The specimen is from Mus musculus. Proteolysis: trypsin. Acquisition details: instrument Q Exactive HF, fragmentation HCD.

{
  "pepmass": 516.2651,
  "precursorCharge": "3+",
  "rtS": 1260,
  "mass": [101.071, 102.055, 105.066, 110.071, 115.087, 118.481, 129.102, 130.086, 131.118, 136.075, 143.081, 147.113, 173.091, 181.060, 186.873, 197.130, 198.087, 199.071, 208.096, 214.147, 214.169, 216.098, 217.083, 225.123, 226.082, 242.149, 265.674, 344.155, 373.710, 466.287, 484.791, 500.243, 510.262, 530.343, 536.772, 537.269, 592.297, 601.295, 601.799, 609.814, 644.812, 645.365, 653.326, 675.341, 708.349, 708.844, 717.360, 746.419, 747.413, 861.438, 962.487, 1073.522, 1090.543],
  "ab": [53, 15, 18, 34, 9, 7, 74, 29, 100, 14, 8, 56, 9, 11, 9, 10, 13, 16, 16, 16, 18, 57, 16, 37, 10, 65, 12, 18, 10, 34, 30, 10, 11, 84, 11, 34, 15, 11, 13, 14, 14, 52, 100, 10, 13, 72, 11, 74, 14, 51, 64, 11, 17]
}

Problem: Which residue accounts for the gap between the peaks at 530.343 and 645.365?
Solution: The difference is 115.022, which corresponds to aspartate (D), residue mass 115.027.

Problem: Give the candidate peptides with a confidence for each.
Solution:
  LQSQQTDTDGGRLK, 99%

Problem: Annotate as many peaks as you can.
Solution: Imm-Q 101.071, y1-H2O 129.102, y1-NH3 130.086, y1 147.113, internal QS-H2O 198.087, internal TD-H2O 199.071, internal QS 216.098, internal TD 217.083, b2-NH3 225.123, b2 242.149, y5 2+ 265.674, internal QSQ 344.155, y7 2+ 373.710, p-H2O 3+ 510.262, y5 530.343, y10-H2O 2+ 536.772, y10-NH3 2+ 537.269, y11-NH3 2+ 601.295, y11-NH3 2+ isotope 601.799, y11 2+ 609.814, y12-NH3 2+ 644.812, y6 645.365, y12 2+ 653.326, y13-H2O 2+ 708.349, y13-NH3 2+ 708.844, y13 2+ 717.360, y7 746.419, y8 861.438, y9 962.487, y10-NH3 1073.522, y10 1090.543

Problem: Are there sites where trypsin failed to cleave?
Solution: 1 left uncut: after R12.

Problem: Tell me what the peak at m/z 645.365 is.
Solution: m/z 645.365 is labelled y6, which refers to the last 6 residues (DGGRLK), charge 1+.